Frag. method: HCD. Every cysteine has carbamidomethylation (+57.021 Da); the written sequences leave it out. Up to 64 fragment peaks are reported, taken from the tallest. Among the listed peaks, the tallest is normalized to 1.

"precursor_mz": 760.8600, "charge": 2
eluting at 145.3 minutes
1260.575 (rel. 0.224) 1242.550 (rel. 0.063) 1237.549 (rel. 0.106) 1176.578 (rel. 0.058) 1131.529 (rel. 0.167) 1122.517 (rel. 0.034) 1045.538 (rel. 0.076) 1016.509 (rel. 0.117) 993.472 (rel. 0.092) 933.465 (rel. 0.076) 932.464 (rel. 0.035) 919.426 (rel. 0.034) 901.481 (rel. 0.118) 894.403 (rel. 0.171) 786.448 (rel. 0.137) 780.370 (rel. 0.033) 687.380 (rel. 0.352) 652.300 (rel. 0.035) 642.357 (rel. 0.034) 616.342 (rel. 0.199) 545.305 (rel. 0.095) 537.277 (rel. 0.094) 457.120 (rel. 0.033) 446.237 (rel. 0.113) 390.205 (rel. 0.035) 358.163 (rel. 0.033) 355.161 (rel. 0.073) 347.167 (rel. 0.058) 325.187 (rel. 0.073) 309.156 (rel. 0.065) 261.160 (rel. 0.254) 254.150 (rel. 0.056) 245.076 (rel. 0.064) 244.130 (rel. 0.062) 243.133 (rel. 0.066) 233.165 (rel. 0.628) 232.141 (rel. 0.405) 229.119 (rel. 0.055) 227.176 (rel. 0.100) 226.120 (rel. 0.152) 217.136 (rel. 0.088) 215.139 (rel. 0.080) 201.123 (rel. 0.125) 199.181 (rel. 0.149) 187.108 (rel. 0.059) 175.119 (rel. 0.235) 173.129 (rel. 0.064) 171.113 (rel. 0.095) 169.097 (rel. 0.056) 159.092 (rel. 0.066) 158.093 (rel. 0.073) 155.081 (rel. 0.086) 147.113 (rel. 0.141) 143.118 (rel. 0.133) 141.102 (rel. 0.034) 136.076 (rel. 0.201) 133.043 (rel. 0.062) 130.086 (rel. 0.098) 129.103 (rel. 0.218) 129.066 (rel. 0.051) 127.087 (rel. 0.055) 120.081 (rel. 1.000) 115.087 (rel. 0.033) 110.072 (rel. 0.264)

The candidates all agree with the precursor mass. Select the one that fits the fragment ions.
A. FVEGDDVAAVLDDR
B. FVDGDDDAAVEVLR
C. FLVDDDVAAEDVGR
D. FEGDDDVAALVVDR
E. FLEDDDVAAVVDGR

FLEDDDVAAVVDGR, labeled E. The b and y ions that match come to 1 for A, 1 for B, 5 for C, 1 for D and 14 for E.

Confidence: 0.90
Annotated peaks: imm F (120.081); int VA-CO (143.118); y1-NH3 (158.093); int VA (171.113); y1 (175.119); int LE-CO (215.139); y2 (232.141); a2 (233.165); int LE (243.133); int ED (245.076); b2 (261.160); y3 (347.167); int LED (358.163); b3 (390.205); y4 (446.237); y5 (545.305); y6 (616.342); y7 (687.380); y8 (786.448); y9 (901.481); y10 (1016.509); y11 (1131.529); y12-H2O (1242.550); y12 (1260.575)